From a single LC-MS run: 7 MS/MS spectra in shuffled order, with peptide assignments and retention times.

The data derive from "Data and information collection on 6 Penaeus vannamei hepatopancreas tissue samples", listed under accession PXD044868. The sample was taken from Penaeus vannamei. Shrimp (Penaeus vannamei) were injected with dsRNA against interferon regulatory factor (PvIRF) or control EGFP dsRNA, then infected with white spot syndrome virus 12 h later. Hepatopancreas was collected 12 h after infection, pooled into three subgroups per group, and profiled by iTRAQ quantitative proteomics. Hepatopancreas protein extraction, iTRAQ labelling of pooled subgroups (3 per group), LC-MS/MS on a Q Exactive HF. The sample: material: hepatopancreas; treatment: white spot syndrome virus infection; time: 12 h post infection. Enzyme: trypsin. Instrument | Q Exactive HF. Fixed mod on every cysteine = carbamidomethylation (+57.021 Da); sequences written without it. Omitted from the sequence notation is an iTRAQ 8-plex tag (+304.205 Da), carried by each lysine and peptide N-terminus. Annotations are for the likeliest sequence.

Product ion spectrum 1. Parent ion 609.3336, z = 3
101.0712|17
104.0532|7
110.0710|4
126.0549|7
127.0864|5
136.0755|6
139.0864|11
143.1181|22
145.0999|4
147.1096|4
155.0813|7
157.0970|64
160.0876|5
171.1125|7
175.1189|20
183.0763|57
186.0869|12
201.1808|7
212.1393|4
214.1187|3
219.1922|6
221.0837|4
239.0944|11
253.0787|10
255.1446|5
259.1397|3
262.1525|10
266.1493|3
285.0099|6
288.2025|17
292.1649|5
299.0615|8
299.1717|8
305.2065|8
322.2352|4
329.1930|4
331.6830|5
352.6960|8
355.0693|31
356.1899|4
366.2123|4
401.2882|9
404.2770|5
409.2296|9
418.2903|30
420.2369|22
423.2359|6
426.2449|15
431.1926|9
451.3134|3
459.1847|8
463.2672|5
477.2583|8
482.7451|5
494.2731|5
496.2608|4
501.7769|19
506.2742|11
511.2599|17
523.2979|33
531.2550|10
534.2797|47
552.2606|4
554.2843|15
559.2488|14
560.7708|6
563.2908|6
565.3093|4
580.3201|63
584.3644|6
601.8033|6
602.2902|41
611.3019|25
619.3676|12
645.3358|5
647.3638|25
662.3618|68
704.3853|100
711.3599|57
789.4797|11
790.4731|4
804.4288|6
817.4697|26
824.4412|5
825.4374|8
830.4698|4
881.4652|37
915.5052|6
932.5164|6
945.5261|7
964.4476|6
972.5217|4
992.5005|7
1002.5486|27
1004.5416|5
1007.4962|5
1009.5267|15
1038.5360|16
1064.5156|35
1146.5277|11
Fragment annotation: 704.3853 [b5], 580.3201 [y6], 711.3599 [y7], 534.2797 [b3], 881.4652 [y9], 523.2979 [y5], 1002.5486 [b8], 817.4697 [b6], 647.3638 [b4], 420.2369 [b1], 175.1189 [y1], 101.0712 [Imm-Q], 426.2449 [y4], 1009.5267 [y10], 619.3676 [a4], 506.2742 [y5-NH3], 789.4797 [a6], 262.1525 [y5(2+)], 299.1717 [internal-GIQ], 477.2583 [b2], 992.5005 [y10-NH3], 945.5261 [b7], 104.0532 [Imm-M], 563.2908 [y6-NH3], 824.4412 [y8], 255.1446 [y2-NH3], 329.1930 [y3], 356.1899 [internal-GIQG]
Suggested sequence: DGGIGIQGIMGPPGPR (confident)
RT (min): 43.3

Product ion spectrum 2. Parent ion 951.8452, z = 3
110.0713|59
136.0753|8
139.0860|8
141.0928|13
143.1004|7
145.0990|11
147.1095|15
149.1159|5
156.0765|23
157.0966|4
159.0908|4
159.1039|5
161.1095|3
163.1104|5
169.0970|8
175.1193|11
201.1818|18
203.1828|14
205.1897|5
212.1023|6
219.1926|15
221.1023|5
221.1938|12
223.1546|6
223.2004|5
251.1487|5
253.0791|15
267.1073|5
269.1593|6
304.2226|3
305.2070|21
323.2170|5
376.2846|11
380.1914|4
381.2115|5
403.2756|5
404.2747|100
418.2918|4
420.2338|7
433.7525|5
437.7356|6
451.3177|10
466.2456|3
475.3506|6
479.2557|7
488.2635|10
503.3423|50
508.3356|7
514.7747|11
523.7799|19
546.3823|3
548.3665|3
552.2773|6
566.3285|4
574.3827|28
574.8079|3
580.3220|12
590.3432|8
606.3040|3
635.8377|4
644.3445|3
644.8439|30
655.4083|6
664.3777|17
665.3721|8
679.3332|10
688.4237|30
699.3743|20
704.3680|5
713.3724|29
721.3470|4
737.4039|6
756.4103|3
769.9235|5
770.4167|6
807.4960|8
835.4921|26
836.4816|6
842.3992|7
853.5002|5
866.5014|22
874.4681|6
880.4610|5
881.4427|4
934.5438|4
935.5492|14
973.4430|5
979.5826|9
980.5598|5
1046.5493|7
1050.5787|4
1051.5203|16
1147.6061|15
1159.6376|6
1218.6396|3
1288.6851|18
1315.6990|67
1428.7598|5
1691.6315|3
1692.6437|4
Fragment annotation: 404.2747 [b1], 1315.6990 [y12], 110.0713 [Imm-H], 644.8439 [b9(2+)], 713.3724 [b10(2+)], 523.7799 [b7(2+)], 1288.6851 [b9], 664.3777 [y5], 1147.6061 [y10], 580.3220 [b8(2+)], 175.1193 [y1], 514.7747 [b7-H2O(2+)], 376.2846 [a1], 488.2635 [b6(2+)], 590.3432 [b3], 169.0970 [internal-PA], 136.0753 [Imm-Y], 479.2557 [b6-H2O(2+)], 1046.5493 [b7], 874.4681 [b5], 437.7356 [b5(2+)], 1159.6376 [b8], 223.1546 [internal-HL-CO], 737.4039 [b4], 251.1487 [internal-HL], 880.4610 [y7], 1428.7598 [y13], 267.1073 [internal-EH], 769.9235 [b11(2+)], 704.3680 [b10-H2O(2+)], 380.1914 [internal-LEH], 635.8377 [b9-H2O(2+)], 1218.6396 [y11]
Suggested sequence: VGEFHTALEHLPAPAVTDNVYIR (confident)
RT (min): 49.7

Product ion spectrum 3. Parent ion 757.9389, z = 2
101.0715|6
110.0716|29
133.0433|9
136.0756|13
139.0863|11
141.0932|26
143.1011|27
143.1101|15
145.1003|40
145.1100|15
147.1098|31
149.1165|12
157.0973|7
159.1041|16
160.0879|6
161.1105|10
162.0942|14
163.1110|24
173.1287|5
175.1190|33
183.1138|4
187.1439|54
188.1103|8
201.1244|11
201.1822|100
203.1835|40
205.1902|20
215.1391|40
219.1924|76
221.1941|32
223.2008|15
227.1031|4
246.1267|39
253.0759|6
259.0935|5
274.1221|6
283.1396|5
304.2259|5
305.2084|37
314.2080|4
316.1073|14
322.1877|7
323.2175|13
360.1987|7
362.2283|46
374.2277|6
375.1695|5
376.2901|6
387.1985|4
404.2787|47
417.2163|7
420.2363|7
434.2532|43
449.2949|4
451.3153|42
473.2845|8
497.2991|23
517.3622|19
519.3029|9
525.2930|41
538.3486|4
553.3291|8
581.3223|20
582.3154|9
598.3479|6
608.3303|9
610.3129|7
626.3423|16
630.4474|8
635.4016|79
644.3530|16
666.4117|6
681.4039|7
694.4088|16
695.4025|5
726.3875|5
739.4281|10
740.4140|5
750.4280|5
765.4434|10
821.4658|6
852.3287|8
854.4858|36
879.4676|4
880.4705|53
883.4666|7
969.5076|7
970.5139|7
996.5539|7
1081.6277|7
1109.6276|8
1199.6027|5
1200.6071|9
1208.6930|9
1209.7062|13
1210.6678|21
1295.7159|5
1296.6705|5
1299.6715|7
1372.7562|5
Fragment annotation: 635.4016 [y3], 880.4705 [b5], 434.2532 [b1], 451.3153 [y1], 581.3223 [b2], 694.4088 [b3], 765.4434 [b4], 553.3291 [a2], 666.4117 [a3], 821.4658 [y5], 750.4280 [y4], 538.3486 [y2]
Suggested sequence: EFLADPSK (confident)
RT (min): 33.5

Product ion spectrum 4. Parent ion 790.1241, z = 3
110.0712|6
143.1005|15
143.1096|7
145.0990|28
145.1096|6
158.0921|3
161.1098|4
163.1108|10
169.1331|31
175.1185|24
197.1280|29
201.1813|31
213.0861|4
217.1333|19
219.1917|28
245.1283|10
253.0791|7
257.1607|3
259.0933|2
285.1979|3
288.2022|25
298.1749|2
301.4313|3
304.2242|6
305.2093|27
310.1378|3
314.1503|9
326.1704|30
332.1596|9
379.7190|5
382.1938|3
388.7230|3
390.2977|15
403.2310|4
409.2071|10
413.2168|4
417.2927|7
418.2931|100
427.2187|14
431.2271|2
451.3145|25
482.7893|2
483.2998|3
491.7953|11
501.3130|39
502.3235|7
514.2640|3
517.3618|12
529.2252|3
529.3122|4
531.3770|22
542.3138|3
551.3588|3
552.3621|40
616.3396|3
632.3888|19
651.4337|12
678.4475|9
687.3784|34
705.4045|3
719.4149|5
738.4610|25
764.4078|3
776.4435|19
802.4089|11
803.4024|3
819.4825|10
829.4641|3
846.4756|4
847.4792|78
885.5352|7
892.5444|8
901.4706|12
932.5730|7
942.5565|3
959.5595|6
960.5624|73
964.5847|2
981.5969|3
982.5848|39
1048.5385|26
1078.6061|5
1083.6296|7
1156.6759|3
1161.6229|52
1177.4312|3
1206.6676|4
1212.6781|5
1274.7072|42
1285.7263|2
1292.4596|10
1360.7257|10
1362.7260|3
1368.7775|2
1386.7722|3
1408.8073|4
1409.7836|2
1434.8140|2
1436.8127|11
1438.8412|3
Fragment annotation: 418.2931 [b1], 847.4792 [b6], 960.5624 [b7], 552.3621 [y2], 982.5848 [y6], 326.1704 [internal-PVE], 305.2093 [cleaved tag], 738.4610 [y4], 451.3145 [y1], 632.3888 [b3], 776.4435 [b5], 390.2977 [a1], 427.2187 [internal-PVET], 651.4337 [y3], 517.3618 [b2], 491.7953 [y6(2+)], 819.4825 [a6], 314.1503 [internal-PFS-H2O], 332.1596 [internal-PFS], 885.5352 [y5], 932.5730 [a7], 1083.6296 [y7], 1212.6781 [y8], 719.4149 [b4], 1408.8073 [y10], 942.5565 [b7-H2O], 1386.7722 [b11], 542.3138 [y7(2+)], 829.4641 [b6-H2O], 1156.6759 [b9], 964.5847 [y6-H2O], 1368.7775 [b11-H2O], 482.7893 [y6-H2O(2+)], 1285.7263 [b10], 431.2271 [internal-PFSV]
Suggested sequence: IVDSGAIPVETPFSVTK (confident)
RT (min): 50.4

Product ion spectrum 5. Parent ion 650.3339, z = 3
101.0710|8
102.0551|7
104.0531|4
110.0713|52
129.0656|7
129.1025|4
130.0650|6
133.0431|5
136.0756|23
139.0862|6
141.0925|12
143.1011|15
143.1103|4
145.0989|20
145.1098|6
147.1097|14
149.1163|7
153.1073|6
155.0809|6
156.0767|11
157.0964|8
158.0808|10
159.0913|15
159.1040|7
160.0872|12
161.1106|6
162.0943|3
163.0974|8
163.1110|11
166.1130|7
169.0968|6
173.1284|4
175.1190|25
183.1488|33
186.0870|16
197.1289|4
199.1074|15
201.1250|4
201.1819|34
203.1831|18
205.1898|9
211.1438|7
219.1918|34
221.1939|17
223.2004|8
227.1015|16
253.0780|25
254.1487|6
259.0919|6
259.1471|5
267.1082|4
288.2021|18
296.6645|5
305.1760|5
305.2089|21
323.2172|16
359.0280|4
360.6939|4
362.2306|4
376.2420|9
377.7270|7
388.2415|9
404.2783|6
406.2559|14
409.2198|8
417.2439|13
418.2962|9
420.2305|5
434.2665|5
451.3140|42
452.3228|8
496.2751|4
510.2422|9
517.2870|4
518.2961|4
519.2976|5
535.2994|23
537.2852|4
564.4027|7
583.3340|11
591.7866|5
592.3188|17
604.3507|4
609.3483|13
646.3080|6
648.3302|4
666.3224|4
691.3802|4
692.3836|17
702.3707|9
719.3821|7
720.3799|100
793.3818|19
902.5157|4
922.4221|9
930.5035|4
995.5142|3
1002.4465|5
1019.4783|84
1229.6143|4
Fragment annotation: 720.3799 [b4], 1019.4783 [y8], 175.1190 [y1], 535.2994 [b2], 305.2089 [cleaved tag], 793.3818 [y6], 288.2021 [y2], 592.3188 [b3], 692.3836 [a4], 406.2559 [b1], 417.2439 [y3], 922.4221 [y7], 510.2422 [y8(2+)], 702.3707 [b4-H2O], 101.0710 [Imm-Q], 102.0551 [Imm-E], 646.3080 [y5], 1002.4465 [y8-NH3], 1229.6143 [y10], 902.5157 [a6], 930.5035 [b6], 517.2870 [b2-H2O]
Suggested sequence: TEGQPLPEFNDELR (confident)
RT (min): 41.2

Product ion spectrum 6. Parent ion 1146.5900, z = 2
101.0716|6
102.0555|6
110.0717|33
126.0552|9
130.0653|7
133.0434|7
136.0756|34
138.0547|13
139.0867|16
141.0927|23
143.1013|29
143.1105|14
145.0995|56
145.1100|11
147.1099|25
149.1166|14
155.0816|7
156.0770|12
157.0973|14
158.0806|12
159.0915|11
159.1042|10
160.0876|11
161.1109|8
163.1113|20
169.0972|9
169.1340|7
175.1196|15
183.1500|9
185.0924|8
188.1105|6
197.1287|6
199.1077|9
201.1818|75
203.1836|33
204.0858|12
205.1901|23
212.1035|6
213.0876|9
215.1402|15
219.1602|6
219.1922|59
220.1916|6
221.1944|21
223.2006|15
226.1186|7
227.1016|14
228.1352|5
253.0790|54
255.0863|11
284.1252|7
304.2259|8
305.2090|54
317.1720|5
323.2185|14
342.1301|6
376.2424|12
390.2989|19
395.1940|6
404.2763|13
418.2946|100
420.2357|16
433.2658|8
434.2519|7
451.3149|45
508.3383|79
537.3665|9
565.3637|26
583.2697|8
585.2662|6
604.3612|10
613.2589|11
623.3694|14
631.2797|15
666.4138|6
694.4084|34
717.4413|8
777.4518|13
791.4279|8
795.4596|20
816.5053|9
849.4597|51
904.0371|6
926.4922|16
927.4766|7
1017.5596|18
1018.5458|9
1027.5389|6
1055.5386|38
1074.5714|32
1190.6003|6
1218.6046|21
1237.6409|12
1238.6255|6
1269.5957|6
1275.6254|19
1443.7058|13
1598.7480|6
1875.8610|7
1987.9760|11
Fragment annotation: 418.2946 [b1], 508.3383 [y2], 849.4597 [y5], 451.3149 [y1], 1055.5386 [b6], 136.0756 [Imm-Y], 694.4084 [b3], 1074.5714 [y8], 565.3637 [b2], 1218.6046 [b7], 795.4596 [b4], 1275.6254 [b8], 390.2989 [a1], 1017.5596 [y7], 926.4922 [b5], 623.3694 [y3], 1443.7058 [b10], 777.4518 [b4-H2O], 1237.6409 [y9], 537.3665 [a2], 226.1186 [internal-GPA], 1190.6003 [a7], 102.0555 [Imm-E], 342.1301 [internal-PED], 666.4138 [a3], 1027.5389 [a6], 1598.7480 [y12], 395.1940 [internal-PAPE]
Suggested sequence: IFETMEYGPAPEDGK (confident)
RT (min): 49.3

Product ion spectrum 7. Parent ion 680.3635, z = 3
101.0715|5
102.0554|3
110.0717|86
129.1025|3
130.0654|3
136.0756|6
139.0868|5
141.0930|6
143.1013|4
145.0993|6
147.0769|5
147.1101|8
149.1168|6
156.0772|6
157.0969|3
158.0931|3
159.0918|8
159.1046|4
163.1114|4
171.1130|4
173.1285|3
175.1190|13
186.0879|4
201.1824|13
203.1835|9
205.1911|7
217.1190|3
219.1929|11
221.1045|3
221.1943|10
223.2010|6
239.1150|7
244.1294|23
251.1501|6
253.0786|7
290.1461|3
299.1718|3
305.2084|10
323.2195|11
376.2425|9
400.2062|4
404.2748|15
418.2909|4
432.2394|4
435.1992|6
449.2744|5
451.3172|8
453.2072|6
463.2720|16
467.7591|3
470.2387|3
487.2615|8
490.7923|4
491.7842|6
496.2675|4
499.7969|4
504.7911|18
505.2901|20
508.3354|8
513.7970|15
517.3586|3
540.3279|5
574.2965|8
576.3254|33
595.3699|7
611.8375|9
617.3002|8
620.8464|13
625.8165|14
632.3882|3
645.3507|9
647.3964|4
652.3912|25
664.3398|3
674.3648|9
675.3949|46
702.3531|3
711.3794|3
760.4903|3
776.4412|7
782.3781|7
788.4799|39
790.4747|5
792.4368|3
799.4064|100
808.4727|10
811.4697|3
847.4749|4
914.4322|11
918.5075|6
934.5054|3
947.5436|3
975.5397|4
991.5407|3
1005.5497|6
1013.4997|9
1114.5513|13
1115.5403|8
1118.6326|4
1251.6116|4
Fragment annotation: 799.4064 [y7], 110.0717 [Imm-H], 675.3949 [b4], 788.4799 [b5], 576.3254 [b3], 505.2901 [b2], 504.7911 [b7-H2O(2+)], 463.2720 [b6(2+)], 513.7970 [b7(2+)], 620.8464 [b9(2+)], 1114.5513 [y10], 175.1190 [y1], 914.4322 [y8], 1013.4997 [y9], 611.8375 [b9-H2O(2+)], 674.3648 [p-H2O(3+)], 574.2965 [y5], 487.2615 [y4], 617.3002 [y11-H2O(2+)], 239.1150 [internal-HT], 782.3781 [y7-NH3], 453.2072 [internal-HTVD], 251.1501 [internal-LH], 101.0715 [Imm-Q], 1251.6116 [y11], 400.2062 [y7(2+)], 171.1130 [internal-AV], 470.2387 [y4-NH3], 760.4903 [a5], 221.1045 [internal-HT-H2O], 102.0554 [Imm-E], 702.3531 [y6], 158.0931 [y1-NH3]
Suggested sequence: AEAVLHTVDPQSPTNR (confident)
RT (min): 39.0